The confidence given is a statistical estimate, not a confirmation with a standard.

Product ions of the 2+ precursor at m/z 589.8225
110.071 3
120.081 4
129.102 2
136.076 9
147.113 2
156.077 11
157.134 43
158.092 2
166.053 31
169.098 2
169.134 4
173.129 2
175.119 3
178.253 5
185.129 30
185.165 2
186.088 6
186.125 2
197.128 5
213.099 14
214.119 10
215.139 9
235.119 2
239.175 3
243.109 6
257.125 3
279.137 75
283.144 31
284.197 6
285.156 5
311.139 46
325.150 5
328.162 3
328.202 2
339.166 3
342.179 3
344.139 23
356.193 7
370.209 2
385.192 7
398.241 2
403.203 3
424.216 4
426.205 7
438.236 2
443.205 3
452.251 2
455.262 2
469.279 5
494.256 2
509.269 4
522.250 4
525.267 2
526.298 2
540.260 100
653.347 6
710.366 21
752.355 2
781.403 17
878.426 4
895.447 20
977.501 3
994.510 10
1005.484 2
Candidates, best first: {"AIVNAGIPVMGH": "99%"}
PTMs: none; Molecular formula: C52H87N15O14S; Monoisotopic mass: 1177.6278 Da; Precursor error: +2.3 ppm; Share of listed intensity explained: 58%; Measured neutral mass: 1177.630 Da; Residues whose order the peaks leave open: A1-I2
Identified fragments:
y5	540.260
a2	157.134
b2	185.129
y3	344.139
y7	710.366
y9	895.447
y8	781.403
y2	213.099
y1	156.077
y10	994.510
internal VN	214.119
internal PVMG	385.192
internal NAGI	356.193
internal NA	186.088
b3	284.197
y6	653.347
internal NAG	243.109
internal VNA	285.156
b5	469.279
internal PV	197.128
b6-NH3	509.269
y9-NH3	878.426
internal PV-CO	169.134
internal VNAG	342.179
imm. H	110.071
y4	443.205
b4	398.241
b5-NH3	452.251
internal NA-CO	158.092
internal VN-CO	186.125
b6	526.298

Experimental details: Organism: Moorella thermoacetica ATCC 39073. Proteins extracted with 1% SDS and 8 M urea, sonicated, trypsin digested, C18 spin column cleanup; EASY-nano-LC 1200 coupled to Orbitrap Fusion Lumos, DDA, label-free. Protease used: trypsin. MS2 spectra: HCD, acquired on Orbitrap Fusion Lumos.